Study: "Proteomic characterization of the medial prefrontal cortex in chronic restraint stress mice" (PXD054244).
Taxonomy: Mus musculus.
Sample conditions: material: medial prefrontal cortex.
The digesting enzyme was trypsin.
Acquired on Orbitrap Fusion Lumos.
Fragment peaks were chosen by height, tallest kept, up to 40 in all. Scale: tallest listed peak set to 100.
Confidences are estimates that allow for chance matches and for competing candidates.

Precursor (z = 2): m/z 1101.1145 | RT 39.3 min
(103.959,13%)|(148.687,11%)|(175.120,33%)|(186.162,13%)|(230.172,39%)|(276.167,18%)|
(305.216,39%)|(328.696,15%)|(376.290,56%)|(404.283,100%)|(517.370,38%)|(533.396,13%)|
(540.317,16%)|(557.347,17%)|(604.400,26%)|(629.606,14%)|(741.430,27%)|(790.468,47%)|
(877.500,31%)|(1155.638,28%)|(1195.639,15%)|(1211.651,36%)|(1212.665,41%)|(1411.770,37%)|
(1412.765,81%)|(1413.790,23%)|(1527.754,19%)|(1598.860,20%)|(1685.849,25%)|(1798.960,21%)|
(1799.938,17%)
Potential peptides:
- [+304.2071]-VLSADSLGPTSGAPSPAITR (99%)
Mods: a TMTpro tag on the N-terminus; Monoisotopic mass: 2200.2024 Da; Error: +5.5 ppm; Explained intensity: 60%; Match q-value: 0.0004; Source protein: Proline rich 36 (Prr36, E9PV26); Protein's organism: Mus musculus; Precursor neutral mass: 2200.214 Da
Peak identities: 175.120: y1; 276.167: y2; 557.347: y5; 741.430: y7; 1211.651: y13; 1411.770: y15; 404.283: b1; 517.370: b2; 604.400: b3; 790.468: b5; 877.500: b6; 540.317: y5-NH3; 376.290: a1; 305.216: tag ion; 1212.665: y13 M+1